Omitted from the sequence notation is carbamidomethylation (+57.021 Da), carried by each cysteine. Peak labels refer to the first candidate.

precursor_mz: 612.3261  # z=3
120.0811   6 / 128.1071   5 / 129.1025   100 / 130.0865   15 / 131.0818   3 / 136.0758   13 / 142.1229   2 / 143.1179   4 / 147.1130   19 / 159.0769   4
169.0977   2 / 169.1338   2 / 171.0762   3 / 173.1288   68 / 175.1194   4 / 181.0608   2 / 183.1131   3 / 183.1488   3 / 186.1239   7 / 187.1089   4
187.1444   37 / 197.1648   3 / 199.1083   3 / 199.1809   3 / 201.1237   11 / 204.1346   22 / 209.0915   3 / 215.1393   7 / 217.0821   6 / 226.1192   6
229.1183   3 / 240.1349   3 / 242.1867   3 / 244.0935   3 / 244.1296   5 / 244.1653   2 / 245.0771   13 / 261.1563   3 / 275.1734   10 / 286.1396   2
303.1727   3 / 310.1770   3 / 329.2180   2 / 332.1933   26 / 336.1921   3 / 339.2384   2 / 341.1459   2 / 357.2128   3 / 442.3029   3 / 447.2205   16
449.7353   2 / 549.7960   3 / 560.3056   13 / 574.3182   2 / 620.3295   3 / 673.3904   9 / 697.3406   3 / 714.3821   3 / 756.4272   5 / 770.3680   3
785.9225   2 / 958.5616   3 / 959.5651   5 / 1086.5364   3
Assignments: {"129.1025": "y1-H2O", "173.1288": "a2", "332.1933": "y4", "204.1346": "y2", "147.1130": "y1", "447.2205": "y5", "130.0865": "y1-NH3", "560.3056": "y6", "201.1237": "b2", "275.1734": "y3", "673.3904": "y7", "186.1239": "y2-H2O", "756.4272": "y8-CH4SO", "244.1296": "int DK", "187.1089": "y2-NH3", "442.3029": "b4", "229.1183": "int ID", "357.2128": "int KID", "244.0935": "int DGA", "242.1867": "int IK", "697.3406": "y13++", "183.1131": "b2-H2O", "286.1396": "int IDG", "329.2180": "b3"}
Top hit: SIKIDKDNTM(ox)IIDGAGK [99%]
Modifications: oxidation on M10 | Calculated monoisotopic mass: 1833.9506 Da | Backbone bonds with an ion: 10 of 16 | From protein: Chaperonin GroEL (groEL, Q73NH7) | Order not shown by the fragments: S1-I2, D5-M10

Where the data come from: The biological source of the sample is Treponema denticola ATCC 35405. Conditions of this sample: strain: ATCC 35405. The proteins underwent trypsin digestion. Spectra were recorded on Q Exactive using HCD fragmentation.